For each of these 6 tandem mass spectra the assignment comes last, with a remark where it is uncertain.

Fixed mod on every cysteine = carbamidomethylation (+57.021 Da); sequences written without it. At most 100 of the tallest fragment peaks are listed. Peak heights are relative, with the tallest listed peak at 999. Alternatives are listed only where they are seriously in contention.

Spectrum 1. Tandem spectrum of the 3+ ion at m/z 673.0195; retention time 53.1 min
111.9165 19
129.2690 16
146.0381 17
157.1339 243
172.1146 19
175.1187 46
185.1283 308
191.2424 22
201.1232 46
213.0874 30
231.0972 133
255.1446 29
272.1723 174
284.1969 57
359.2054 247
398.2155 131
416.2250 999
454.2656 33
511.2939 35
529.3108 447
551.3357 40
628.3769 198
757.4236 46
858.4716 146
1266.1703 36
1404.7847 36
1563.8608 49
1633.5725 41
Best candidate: AIVTSGELDSSVTEVLGSPR [99%]
Monoisotopic mass: 2016.0375 Da; Source protein: Transcription factor Sp4 (SP4, Q02446)
Peak identities: a2 157.1339, y1 175.1187, b2 185.1283, internal VT 201.1232, internal TE-H2O 213.0874, internal TE 231.0972, y2-NH3 255.1446, y2 272.1723, b3 284.1969, y3 359.2054, y4-H2O 398.2155, y4 416.2250, b5-H2O 454.2656, b6-H2O 511.2939, y5 529.3108, y6 628.3769, y7 757.4236, y8 858.4716

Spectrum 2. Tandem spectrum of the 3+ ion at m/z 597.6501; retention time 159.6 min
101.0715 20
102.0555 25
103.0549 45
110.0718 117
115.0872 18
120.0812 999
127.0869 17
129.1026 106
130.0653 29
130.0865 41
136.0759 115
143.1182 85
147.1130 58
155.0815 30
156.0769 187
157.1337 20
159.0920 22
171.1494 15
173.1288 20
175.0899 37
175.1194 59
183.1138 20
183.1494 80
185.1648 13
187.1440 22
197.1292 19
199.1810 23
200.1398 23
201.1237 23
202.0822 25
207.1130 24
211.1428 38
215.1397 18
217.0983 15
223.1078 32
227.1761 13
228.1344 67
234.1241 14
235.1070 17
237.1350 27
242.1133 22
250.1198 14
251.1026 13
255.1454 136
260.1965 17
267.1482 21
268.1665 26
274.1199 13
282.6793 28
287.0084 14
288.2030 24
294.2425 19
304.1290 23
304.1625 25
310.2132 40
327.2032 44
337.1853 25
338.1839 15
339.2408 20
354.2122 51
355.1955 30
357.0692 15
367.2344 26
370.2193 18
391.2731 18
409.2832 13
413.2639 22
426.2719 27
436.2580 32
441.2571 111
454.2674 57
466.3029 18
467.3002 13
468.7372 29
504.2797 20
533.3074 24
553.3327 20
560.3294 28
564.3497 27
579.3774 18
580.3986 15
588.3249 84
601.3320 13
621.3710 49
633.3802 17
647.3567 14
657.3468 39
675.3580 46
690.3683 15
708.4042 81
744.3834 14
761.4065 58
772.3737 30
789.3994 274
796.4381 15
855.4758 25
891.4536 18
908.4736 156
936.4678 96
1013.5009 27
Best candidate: RVNAFSNFFSGPIVVH [99%]
Monoisotopic mass: 1789.9264 Da; Source protein: Receptor-type tyrosine-protein phosphatase C (PTPRC, P08575)
Peak identities: Imm-H 110.0718, Imm-F 120.0812, internal GP-CO 127.0869, internal GP 155.0815, y1 156.0769, internal PI-CO 183.1494, internal SN 202.0822, internal FS-CO 207.1130, internal PI 211.1428, internal FS-H2O 217.0983, internal FS 235.1070, y2-H2O 237.1350, internal SGP 242.1133, y2 255.1454, internal GPI 268.1665, y5++ 282.6793, internal PIV 310.2132, b6++ 338.1839, y3 354.2122, internal SGPI 355.1955, internal GPIV 367.2344, b3 370.2193, internal PIVV 409.2832, a4 413.2639, b4 441.2571, y4 467.3002, b8++ 468.7372, a5 560.3294, y5 564.3497, b5 588.3249, y6 621.3710, b6-H2O 657.3468, b6 675.3580, y7 708.4042, a7 761.4065, b7-NH3 772.3737, b7 789.3994, y8 855.4758, a8 908.4736, b8 936.4678

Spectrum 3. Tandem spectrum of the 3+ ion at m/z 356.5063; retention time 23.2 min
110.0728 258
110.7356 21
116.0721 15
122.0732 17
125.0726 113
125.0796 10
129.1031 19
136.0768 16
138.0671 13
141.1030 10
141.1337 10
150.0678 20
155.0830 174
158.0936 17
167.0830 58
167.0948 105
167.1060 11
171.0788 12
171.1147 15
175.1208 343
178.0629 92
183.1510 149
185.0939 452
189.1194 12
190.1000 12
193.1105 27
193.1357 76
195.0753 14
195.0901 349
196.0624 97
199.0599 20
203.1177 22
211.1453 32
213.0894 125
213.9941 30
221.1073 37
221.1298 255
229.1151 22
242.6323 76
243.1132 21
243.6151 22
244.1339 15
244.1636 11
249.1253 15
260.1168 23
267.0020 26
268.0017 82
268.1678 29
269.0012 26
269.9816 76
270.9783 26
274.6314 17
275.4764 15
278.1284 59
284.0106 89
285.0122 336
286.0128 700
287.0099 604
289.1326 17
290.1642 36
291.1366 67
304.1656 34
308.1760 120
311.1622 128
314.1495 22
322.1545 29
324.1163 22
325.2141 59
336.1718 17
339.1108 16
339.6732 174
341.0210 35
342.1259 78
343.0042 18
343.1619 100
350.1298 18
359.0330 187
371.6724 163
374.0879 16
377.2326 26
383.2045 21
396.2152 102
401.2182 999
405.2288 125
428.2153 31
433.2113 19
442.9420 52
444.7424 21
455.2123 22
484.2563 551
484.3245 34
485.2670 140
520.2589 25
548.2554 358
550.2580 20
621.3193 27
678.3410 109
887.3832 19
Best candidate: DPLGHM[Oxidation]PER [99%]
Monoisotopic mass: 1066.4866 Da; Source protein: Myeloid differentiation primary response protein MyD88 (MYD88, Q99836)
Peak identities: Imm-H 110.0728, y1-NH3 158.0936, y1 175.1208, a2 185.0939, b2 213.0894, y4-CH4SO++ 242.6323, internal PLG 268.1678, y4++ 274.6314, y2 304.1656, internal LGH 308.1760, y5-CH4SO++ 311.1622, y6-CH4SO++ 339.6732, internal GHM[Oxidation] 342.1259, y5++ 343.1619, y6++ 371.6724, y3-H2O 383.2045, y7-CH4SO++ 396.2152, y3 401.2182, internal PLGH 405.2288, y7++ 428.2153, internal LGHM[Oxidation] 455.2123, y4-CH4SO 484.2563, b5 520.2589, y4 548.2554, y5-CH4SO 621.3193, y6-CH4SO 678.3410

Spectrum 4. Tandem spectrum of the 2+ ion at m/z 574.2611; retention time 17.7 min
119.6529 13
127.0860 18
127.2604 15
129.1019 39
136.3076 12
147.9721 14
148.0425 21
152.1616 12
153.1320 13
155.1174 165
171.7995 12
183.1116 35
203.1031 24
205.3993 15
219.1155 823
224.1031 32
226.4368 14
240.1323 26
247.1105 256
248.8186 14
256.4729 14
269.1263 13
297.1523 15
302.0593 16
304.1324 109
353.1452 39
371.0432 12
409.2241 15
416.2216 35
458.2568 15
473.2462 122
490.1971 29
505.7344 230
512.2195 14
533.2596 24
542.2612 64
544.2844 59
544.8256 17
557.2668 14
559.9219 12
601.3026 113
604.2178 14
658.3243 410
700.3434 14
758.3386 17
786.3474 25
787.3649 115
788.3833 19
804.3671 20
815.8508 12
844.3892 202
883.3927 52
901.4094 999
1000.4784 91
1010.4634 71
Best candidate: M[Oxidation]VGGEGGAGGRSP [99%]
Monoisotopic mass: 1146.5088 Da; Source protein: Ubiquinol-cytochrome-c reductase complex assembly factor 3 (UQCC3, Q6UW78)
Peak identities: b2-CH4SO 183.1116, y2 203.1031, a2 219.1155, b3-CH4SO 240.1323, b2 247.1105, b4-CH4SO 297.1523, b3 304.1324, y4 416.2216, y5 473.2462, b5 490.1971, parent-CH4SO++ 542.2612, y6 544.2844, y7 601.3026, y8 658.3243, y9 787.3649, y10 844.3892, y11-H2O 883.3927, y11 901.4094, y12 1000.4784

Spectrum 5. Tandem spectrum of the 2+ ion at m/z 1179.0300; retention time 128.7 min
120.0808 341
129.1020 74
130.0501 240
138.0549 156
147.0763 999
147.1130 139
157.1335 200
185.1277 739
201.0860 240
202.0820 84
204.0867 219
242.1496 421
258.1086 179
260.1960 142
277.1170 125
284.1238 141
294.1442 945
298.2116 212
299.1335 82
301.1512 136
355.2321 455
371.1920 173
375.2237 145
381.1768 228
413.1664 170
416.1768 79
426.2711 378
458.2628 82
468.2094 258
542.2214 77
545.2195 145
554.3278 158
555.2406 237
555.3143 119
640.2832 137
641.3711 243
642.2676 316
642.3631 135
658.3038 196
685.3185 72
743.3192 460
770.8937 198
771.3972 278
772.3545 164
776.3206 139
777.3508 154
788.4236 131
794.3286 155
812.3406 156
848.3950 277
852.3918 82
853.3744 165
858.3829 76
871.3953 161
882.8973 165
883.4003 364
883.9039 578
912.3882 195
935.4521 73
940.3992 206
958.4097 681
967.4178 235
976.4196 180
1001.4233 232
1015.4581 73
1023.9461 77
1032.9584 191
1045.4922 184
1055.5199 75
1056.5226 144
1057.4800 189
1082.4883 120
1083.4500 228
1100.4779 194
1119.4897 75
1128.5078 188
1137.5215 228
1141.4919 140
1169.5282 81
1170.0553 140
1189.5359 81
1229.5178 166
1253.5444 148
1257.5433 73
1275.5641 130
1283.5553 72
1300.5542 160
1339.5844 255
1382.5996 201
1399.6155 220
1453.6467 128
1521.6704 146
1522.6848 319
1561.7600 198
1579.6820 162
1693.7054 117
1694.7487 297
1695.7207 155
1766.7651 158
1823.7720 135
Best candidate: NSVDELNN[Deamidated]NVEAVSQTSSSSFQ [50%]; alternatively NSVDELNNN[Deamidated]VEAVSQTSSSSFQ [40%]; alternatively NSVDELN[Deamidated]NNVEAVSQTSSSSFQ [10%]
Source protein: Fibrinogen beta chain (FGB, P02675)
Peak identities, assuming the first: Imm-F 120.0808, y1-NH3 130.0501, y1 147.0763, internal EA 201.0860, b2 202.0820, y2-NH3 277.1170, b3-NH3 284.1238, y2 294.1442, b3 301.1512, y3 381.1768, b4 416.1768, y4 468.2094, b5 545.2195, y5 555.2406, b6-H2O 640.2832, y6 642.2676, b6 658.3038, y7 743.3192, b7 772.3545, y8-H2O 853.3744, y9-H2O 940.3992, y9 958.4097, b9 1001.4233, y10 1057.4800, b10-H2O 1082.4883, b10-NH3 1083.4500, b10 1100.4779, y11 1128.5078, b11 1229.5178, y12 1257.5433, b12-NH3 1283.5553, b12 1300.5542, y13-NH3 1339.5844, b13-NH3 1382.5996, b13 1399.6155, y14-NH3 1453.6467

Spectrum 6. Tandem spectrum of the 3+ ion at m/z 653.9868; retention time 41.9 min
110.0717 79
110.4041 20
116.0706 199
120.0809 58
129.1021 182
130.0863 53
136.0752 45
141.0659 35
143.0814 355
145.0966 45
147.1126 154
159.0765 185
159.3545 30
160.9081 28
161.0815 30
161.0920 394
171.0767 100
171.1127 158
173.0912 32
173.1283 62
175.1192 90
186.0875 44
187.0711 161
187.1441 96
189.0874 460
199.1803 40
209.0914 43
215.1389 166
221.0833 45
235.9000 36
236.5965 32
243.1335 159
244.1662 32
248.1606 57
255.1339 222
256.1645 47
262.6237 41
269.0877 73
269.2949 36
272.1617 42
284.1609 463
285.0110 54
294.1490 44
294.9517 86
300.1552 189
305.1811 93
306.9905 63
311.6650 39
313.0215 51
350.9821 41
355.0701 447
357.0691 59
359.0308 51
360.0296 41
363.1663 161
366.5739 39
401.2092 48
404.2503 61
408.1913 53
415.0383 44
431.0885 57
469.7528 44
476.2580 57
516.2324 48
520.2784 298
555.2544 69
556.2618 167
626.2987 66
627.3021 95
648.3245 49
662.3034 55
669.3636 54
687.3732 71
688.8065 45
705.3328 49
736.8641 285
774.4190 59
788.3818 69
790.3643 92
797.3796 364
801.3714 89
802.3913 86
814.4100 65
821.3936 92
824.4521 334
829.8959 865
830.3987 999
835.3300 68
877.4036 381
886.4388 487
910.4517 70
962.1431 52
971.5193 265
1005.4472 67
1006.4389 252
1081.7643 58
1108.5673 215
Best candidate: STIGESNYHFGVTYVGTK [99%]
Monoisotopic mass: 1958.9374 Da; Source protein: Mitochondrial import receptor subunit TOM40 homolog (TOMM40, O96008)
Peak identities: Imm-H 110.0717, y2-NH3++ 116.0706, Imm-F 120.0809, y1-H2O 129.1021, y1-NH3 130.0863, Imm-Y 136.0752, y1 147.1126, a2 161.0920, b2-H2O 171.0767, b2 189.0874, y2 248.1606, internal TIG 272.1617, y5++ 284.1609, internal IGE 300.1552, y3 305.1811, y4 404.2503, b13-NH3++ 688.8065, y13++ 736.8641, y8 824.4521, y15++ 829.8959, y15++ isotope 830.3987, y16++ 886.4388, y9 971.5193, y10 1108.5673

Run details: Taxon: Homo sapiens. Fragmentation: HCD.